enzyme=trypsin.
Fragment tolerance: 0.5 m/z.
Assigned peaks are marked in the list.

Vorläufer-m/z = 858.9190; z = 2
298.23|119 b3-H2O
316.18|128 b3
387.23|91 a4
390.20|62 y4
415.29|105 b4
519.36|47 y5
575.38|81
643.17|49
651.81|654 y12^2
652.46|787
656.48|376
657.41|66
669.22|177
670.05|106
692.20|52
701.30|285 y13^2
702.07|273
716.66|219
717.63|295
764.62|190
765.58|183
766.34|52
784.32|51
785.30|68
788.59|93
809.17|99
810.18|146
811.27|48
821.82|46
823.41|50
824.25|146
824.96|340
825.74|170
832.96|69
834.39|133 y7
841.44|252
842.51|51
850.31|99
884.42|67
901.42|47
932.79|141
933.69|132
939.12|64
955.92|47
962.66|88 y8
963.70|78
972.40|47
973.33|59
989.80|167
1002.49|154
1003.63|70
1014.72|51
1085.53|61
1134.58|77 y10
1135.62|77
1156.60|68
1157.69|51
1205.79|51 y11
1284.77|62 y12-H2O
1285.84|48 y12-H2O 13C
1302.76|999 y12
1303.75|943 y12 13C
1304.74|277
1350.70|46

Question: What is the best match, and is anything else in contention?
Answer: VSEVPAGDKWEETAAK - 99%

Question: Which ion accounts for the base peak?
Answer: m/z 1302.76 represents y12, namely the last 12 residues (PAGDKWEETAAK), charge 1+.

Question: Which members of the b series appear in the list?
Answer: b3 and b4.

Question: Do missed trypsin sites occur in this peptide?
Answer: n = 1; after K9.